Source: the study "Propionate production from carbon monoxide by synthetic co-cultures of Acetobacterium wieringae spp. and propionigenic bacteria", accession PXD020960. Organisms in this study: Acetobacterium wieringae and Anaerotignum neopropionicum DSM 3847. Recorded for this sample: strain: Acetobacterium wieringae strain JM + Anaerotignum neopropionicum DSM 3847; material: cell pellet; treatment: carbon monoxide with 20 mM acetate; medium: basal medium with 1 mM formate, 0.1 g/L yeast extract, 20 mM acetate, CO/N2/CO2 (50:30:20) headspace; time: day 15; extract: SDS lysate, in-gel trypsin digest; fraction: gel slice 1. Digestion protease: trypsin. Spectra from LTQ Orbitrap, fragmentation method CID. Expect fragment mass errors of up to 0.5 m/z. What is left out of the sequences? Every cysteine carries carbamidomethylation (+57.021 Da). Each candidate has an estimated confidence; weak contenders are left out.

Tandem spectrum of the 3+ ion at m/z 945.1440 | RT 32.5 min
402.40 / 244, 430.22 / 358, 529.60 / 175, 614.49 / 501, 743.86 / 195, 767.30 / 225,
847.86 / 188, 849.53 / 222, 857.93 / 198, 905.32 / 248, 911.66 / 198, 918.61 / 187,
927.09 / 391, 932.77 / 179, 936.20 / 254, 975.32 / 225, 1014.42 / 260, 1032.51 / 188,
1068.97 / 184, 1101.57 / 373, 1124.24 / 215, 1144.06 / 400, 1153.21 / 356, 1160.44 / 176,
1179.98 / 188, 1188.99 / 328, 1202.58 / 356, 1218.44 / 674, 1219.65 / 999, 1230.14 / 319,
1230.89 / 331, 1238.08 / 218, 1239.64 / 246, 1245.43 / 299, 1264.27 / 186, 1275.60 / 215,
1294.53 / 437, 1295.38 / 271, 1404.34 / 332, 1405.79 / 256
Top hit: KIGEGTISVM[Oxidation]AGPCSVESEEQVVAIAR
Chance of being right: 0.90
Modified residues: oxidation on M10; Formula: C118H201N33O43S2; Share of listed intensity explained: 34%; Protein: 3-deoxy-7-phosphoheptulonate synthase (aroF, A0A1F2PIE3); Protein positions: 89-115; Species: Acetobacterium wieringae; Precursor neutral mass: 2832.410 Da; Order taken from the database: K1-M10, A11-G12, P13-E17, E19-V22, A26-R27
Identified fragments:
430.22: y4
743.86: b15-H2O++
857.93: b17-H2O++
975.32: y18++ or b19++
1014.42: y9
1032.51: b10
1101.57: y10
1144.06: b22-H2O++
1153.21: b22++
1160.44: b12
1202.58: b23++
1238.08: b24++
1239.64: b13-H2O
1294.53: b25++